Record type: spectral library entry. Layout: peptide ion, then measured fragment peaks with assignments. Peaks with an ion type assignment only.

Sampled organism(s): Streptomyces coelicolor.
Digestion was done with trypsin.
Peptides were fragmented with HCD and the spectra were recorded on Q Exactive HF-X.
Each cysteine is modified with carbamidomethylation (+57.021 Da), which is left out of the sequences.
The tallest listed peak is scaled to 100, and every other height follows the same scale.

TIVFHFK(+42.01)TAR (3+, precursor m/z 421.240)
110.071 100 immonium H
112.087 5 immonium R-NH3
120.081 13 immonium F
126.091 6 immonium K(ac)-NH3
143.117 10 immonium K(ac)
158.092 13 y1-NH3
175.119 55 y1
187.144 97 a2
215.139 11 b2
347.202 2 y3
384.203 8 internal VFH
401.221 39 y6^2+
474.753 12 y7^2+
517.305 13 y4
524.288 8 y8^2+
664.376 33 y5
801.436 16 y6
948.506 3 y7
Estimated confidence: 99%

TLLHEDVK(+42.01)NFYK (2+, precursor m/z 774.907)
110.072 75 immonium H
120.081 35 immonium F
126.091 30 immonium K(ac)-NH3
129.102 34 y1-H2O
130.086 23 y1-NH3
136.076 40 immonium Y
143.118 4 immonium K(ac)
147.113 40 y1
187.144 72 a2
215.139 70 b2
223.155 12 internal LH-CO
234.123 13 internal NF-CO
239.114 5 internal HE-CO
249.098 4 internal HE-H2O
251.150 28 internal LH
262.118 3 internal NF
267.108 15 internal HE
270.181 2 internal VK(+42.01)
285.155 11 internal K(+42.01)N
292.165 5 y2-H2O
310.176 39 y2
328.222 4 b3
380.193 8 internal LHE
382.135 8 internal HED
384.223 2 internal VK(+42.01)N
385.210 3 internal DVK(+42.01)
425.179 2 internal NFY
432.224 4 internal K(+42.01)NF
437.287 15 a4
457.244 17 y3
465.282 20 b4
489.767 6 b8^2+
495.219 5 internal LHED
514.251 3 internal EDVK(+42.01)
546.786 5 b9^2+
554.260 5 y4-NH3
571.287 19 y4
594.325 12 b5
602.298 3 y9-H2O^2+
611.298 100 y9^2+
620.322 6 b10^2+
658.836 3 y10-H2O^2+
659.332 3 y10-NH3^2+
667.841 29 y10^2+
709.352 17 b6
724.379 6 y11^2+
741.393 19 y5
765.903 5 p-H2O^2+
780.423 4 a7
790.409 3 b7-H2O
808.421 17 b7
840.461 16 y6
938.460 3 y7-NH3
955.488 32 y7
960.513 2 b8-H2O
978.526 16 b8
1066.523 6 y8-H2O
1067.514 5 y8-NH3
1084.531 55 y8
1092.569 18 b9
1204.570 3 y9-NH3
1221.591 31 y9
1239.635 10 b10
1334.672 9 y10
Estimated confidence: 99%